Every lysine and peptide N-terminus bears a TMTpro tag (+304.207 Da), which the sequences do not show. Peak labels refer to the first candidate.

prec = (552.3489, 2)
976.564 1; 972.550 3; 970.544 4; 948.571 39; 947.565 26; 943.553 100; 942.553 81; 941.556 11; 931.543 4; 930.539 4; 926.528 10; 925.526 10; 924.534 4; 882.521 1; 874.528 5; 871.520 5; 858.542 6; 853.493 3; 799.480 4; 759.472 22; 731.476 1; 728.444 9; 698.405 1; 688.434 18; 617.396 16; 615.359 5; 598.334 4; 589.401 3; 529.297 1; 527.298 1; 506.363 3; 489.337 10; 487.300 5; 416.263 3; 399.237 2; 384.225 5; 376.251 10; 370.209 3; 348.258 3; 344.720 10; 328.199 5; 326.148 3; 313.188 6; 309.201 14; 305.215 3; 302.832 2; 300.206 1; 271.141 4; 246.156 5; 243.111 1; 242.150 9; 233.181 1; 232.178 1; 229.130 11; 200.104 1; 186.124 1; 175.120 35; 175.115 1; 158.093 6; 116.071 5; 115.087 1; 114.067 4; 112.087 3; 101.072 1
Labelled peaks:
imm Q: 101.072
imm R-NH3: 112.087
y1-NH3+: 158.093
y1+: 175.120
y2-NH3+: 229.130
int. AAV: 242.150
y2+: 246.156
int. QAA: 271.141
cleaved tag: 305.215
int. LQA: 313.188
y3-NH3+: 328.199
a1+: 348.258
int. QAAV: 370.209
b1+: 376.251
int. LQAA: 384.225
y4-NH3+: 399.237
y4+: 416.263
y5+: 487.300
b2+: 489.337
a3+: 589.401
y6-NH3+: 598.334
y6+: 615.359
b3+: 617.396
b4+: 688.434
y7+: 728.444
a5+: 731.476
b5+: 759.472
b6+: 858.542
Sequence: ALQAAVAR (confidence 0.99)
Error: +4.4 ppm | Share of listed intensity explained: 37% | Bonds covered: 7 of 7 | Protein match: Titin (Ttn, A2ASS6) | Observed mass: 1102.683 Da | Residues whose order the peaks leave open: none

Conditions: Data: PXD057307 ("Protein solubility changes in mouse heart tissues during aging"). The biological source of the sample is Mus musculus. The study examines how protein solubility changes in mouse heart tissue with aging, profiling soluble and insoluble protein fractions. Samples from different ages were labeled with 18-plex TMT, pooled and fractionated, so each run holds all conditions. The sample: material: heart tissue; fraction: 40. Enzyme used for proteolysis: trypsin. The spectra come from Q Exactive HF, and fragmentation was by HCD.